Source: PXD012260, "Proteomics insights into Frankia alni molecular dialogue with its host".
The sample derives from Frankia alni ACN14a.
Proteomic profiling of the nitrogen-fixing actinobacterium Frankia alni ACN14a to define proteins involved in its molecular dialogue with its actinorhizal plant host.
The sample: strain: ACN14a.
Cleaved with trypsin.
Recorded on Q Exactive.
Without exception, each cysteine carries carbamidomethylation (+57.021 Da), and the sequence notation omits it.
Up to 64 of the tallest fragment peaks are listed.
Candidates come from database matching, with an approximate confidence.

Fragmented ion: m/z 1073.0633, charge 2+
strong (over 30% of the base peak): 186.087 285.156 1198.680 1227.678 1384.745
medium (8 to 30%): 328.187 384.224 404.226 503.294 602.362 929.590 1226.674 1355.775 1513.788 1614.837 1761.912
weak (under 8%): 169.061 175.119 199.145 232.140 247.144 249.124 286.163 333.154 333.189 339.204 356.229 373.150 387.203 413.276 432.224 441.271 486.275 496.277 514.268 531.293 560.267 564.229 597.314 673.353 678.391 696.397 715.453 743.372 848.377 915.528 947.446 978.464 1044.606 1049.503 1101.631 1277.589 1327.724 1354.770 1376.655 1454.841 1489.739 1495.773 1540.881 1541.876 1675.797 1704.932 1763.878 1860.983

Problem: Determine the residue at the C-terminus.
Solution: That is arginine (R).

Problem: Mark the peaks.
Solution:
* 169.061 = b2-NH3
* 175.119 = y1
* 186.087 = b2
* 199.145 = int VV
* 232.140 = y2
* 247.144 = int VF
* 249.124 = int FT
* 285.156 = b3
* 333.189 = y3
* 356.229 = a4
* 384.224 = b4
* 387.203 = y4-NH3
* 404.226 = y4
* 503.294 = y5
* 514.268 = b5-NH3
* 531.293 = b5
* 602.362 = y6
* 715.453 = y7
* 743.372 = b7-H2O
* 947.446 = b9
* 1044.606 = y10
* 1101.631 = y11
* 1198.680 = y12
* 1327.724 = y13
* 1384.745 = y14
* 1495.773 = y15-H2O
* 1513.788 = y15
* 1614.837 = y16
* 1761.912 = y17
* 1860.983 = y18

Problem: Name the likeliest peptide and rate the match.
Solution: GQVVFTEGEPGDTLLVVATGR, firm

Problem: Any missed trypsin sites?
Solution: Zero missed sites.

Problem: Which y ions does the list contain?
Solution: y1, y2, y3, y4, y5, y6, y7, y10, y11, y12, y13, y14, y15, y16, y17 and y18.

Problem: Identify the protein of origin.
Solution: Uncharacterized protein (FRAAL5839, Q0RDJ8), residues 73 to 93.

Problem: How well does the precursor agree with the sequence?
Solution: Theoretical m/z 1073.0630; mass error +0.3 ppm.